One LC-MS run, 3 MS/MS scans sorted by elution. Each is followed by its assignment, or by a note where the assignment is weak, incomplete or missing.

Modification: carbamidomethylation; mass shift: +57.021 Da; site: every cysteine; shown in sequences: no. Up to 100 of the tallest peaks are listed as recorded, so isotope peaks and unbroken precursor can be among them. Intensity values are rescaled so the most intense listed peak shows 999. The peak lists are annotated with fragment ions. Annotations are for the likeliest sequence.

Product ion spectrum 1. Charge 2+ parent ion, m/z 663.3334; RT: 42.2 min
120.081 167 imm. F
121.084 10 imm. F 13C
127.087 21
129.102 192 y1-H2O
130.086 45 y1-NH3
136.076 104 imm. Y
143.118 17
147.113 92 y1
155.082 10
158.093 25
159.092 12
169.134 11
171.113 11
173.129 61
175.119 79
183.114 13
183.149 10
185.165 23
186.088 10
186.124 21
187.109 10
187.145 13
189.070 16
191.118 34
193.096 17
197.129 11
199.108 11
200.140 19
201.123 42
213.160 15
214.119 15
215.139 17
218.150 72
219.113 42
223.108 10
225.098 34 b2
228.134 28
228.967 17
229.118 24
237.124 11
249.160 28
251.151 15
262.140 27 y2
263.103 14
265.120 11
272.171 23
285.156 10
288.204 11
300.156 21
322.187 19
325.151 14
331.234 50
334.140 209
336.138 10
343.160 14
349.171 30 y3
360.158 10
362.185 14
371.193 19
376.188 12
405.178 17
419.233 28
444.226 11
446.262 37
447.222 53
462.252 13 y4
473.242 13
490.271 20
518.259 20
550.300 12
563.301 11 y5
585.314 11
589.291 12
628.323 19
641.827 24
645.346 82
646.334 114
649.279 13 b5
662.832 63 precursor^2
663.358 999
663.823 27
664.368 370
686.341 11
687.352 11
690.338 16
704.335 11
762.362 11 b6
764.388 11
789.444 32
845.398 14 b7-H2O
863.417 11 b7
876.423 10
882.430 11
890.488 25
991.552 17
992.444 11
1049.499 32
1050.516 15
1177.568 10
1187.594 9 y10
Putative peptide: HSYFNLTISDK with an M+1 precursor 95%
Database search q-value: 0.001

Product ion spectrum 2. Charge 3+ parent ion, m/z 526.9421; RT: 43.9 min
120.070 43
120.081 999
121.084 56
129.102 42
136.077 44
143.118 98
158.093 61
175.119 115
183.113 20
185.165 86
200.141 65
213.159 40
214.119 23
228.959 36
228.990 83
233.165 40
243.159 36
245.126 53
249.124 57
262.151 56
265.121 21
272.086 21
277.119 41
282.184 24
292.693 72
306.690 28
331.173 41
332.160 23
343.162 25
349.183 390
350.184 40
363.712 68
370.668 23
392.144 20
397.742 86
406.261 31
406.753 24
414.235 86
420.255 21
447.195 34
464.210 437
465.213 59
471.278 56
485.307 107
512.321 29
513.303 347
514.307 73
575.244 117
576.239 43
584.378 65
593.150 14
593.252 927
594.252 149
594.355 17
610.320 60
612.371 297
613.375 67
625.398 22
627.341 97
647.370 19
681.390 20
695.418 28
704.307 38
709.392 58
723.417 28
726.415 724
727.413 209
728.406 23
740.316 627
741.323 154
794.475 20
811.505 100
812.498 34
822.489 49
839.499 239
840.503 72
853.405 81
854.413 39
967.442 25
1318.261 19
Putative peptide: unassigned

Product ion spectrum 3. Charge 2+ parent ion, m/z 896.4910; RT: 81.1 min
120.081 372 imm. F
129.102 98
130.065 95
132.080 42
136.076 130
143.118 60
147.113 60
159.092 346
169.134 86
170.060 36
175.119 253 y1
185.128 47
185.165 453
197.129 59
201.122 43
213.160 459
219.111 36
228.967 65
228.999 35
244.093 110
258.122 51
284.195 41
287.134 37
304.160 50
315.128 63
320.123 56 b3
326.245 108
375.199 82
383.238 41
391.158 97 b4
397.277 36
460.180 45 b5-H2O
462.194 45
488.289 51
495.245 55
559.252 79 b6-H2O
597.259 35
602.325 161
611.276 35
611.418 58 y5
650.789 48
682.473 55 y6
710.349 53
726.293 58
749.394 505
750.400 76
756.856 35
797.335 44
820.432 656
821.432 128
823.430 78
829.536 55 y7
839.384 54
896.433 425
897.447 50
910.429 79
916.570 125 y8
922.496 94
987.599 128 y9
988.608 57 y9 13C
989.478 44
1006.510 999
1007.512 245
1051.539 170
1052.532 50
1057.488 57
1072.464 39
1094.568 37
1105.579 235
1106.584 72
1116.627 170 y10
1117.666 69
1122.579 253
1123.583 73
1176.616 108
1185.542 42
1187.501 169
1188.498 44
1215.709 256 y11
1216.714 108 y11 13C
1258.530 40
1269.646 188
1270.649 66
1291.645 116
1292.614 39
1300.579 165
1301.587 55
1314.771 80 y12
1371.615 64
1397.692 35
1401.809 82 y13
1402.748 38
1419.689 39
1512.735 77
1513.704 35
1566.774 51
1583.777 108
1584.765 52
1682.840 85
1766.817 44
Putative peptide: N(deam)GFASVVEASFAPILIR 90%

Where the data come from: Sample details: organism: Metallosphaera javensis; material: whole cells; treatment: none (host monoculture). Enzyme used for proteolysis: trypsin. The instrument was Orbitrap Exploris 480, and the fragmentation method was HCD.